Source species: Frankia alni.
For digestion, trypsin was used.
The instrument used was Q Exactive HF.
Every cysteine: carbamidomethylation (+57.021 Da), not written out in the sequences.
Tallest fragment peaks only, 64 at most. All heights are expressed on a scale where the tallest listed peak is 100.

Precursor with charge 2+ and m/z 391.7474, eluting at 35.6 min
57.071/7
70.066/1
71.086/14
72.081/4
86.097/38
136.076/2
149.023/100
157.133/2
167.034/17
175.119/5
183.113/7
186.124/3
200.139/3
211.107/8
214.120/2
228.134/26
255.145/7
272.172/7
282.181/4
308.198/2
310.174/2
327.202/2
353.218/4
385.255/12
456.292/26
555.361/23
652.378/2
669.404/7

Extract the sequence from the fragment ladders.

The precursor has m/z 391.7474 and charge 2+, which gives a neutral mass of 781.480 Da.

The y series goes from the C-terminus, and its starting value is water plus a proton (19.018):
y1 175.119: +156.101 = R
y2 272.172: +97.053 = P
y3 385.255: +113.083 = L/I
y4 456.292: +71.037 = A
y5 555.361: +99.069 = V
y6 669.404: +114.043 = N
Whole peptide (MH+) minus the last y ion: 113.08 = L/I

Reading from the N-terminal end, the b series starts at a proton (1.007):
b2 228.134: +227.127 = tentatively A + R, or L/I + N, or Q + V, order unknown
b3 327.202: +99.068 = V

The assignment is LNVALPR, and calculation gives its mass as 781.481 Da. The steps do not tell L from I, so the letters chosen there are not shown by the ladders.

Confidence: confident, 99%
What each peak is: 175.119 y1+, 272.172 y2+, 385.255 y3+, 456.292 y4+, 555.361 y5+, 669.404 y6+, 228.134 b2+, 327.202 b3+, 255.145 y2-NH3+, 652.378 y6-NH3+, 211.107 b2-NH3+, 310.174 b3-NH3+, 200.139 a2+, 186.124 int(NV-CO), 214.120 int(NV), 282.181 int(ALP), 70.066 immonium P, 72.081 immonium V, 86.097 immonium L/I